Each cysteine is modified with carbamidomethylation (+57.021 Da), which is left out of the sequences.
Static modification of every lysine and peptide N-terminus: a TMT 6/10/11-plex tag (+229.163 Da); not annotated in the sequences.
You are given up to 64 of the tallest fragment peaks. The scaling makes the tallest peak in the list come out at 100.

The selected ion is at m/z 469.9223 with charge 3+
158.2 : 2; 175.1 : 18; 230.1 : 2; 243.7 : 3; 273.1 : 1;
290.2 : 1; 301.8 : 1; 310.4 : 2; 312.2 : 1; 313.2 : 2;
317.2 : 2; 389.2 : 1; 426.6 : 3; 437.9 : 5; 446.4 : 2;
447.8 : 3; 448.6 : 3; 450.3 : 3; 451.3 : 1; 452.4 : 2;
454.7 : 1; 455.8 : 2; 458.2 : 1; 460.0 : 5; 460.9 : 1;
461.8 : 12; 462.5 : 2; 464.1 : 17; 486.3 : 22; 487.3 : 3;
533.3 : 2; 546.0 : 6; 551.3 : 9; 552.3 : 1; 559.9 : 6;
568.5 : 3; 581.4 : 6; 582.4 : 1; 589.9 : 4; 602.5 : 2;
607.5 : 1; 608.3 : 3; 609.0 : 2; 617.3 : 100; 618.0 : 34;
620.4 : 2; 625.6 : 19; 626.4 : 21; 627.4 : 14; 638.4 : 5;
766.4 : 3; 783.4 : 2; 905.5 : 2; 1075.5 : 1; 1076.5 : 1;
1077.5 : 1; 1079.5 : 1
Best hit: SFSSQRPVDR, probability 0.99
Mods: only the fixed ones
Theoretical neutral mass: 1406.7469 Da
Error: -1.3 ppm
Explained intensity: 50%
Bond coverage: 6 of 9
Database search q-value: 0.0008
Protein match: Protein PRRC2C (PRRC2C, Q9Y520)
Organism: Homo sapiens
Neutral mass: 1406.745 Da
Residues whose order the peaks leave open: S1-S3, P7-V8
What each peak is: 175.1 -> y1, 486.3 -> y4, 243.7 -> y4++, 551.3 -> b3, 638.4 -> b4, 766.4 -> b5, 461.8 -> b6++, 559.9 -> b8++, 617.3 -> b9++, 533.3 -> b3-H2O, 905.5 -> b6-NH3, 608.3 -> b9-H2O++, 487.3 -> y4 isotope, 552.3 -> b3 isotope

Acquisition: Origin (species): Homo sapiens. Recorded for this sample: fraction: 18. The protease used was trypsin. Setup: Orbitrap Fusion Lumos, CID. Fragment m/z values are accurate only to about 0.5.